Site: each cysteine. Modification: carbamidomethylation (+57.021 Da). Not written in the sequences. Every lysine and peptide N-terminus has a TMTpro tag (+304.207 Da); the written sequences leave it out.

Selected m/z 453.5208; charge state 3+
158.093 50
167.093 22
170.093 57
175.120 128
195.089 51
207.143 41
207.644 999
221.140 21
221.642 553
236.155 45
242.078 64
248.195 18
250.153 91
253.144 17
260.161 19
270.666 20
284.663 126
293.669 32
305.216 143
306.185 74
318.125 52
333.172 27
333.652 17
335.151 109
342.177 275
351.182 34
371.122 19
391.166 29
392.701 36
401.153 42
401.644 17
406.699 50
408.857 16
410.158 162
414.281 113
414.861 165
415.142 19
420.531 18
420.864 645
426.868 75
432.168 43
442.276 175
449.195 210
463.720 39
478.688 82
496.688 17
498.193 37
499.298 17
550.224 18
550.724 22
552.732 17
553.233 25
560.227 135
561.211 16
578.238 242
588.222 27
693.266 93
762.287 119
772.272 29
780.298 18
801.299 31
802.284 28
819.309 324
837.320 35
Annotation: 158.093 y1-NH3 | 175.120 y1 | 221.642 b1(2+) | 250.153 b2(2+) | 284.663 b3-H3PO4(2+) | 305.216 tag ion | 318.125 y2-NH3 | 333.652 b3(2+) | 335.151 y2 | 342.177 b4-H3PO4(2+) | 391.166 b4(2+) | 406.699 b5-H3PO4(2+) | 410.158 y7-H3PO4(2+) | 414.281 a1 | 420.864 parent-H3PO4(3+) | 432.168 y3-NH3 | 442.276 b1 | 449.195 y3 | 463.720 b6-H3PO4(2+) | 499.298 b2 | 560.227 y4-H2O | 561.211 y4-NH3 | 578.238 y4 | 693.266 y5 | 762.287 y6-H3PO4 | 819.309 y7-H3PO4
Putative peptide: HGS[+79.9663]DENCR
Certainty: confident, 99%
Modified residues: phosphorylation on S3
Elemental formula: C43[13C]7H81N16[15N]2O22PS
Calculated mass: 1357.5407 Da
Precursor error: -0.1 ppm
Bond coverage: 7 of 7
From protein: Raftlin-2 (RFTN2, Q52LD8)

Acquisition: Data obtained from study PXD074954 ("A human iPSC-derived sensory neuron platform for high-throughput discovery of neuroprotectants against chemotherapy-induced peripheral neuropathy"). Biological source: Homo sapiens. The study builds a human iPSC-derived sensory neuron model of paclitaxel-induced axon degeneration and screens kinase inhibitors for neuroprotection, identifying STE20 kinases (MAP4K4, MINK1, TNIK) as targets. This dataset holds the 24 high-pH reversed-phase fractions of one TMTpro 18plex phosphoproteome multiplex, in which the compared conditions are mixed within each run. Experimental condition: run type: fraction series; extract: Fe-NTA phosphopeptide enrichment; fraction: 17. For digestion, trypsin was used. MS instrument: Orbitrap Ascend | fragmentation: HCD.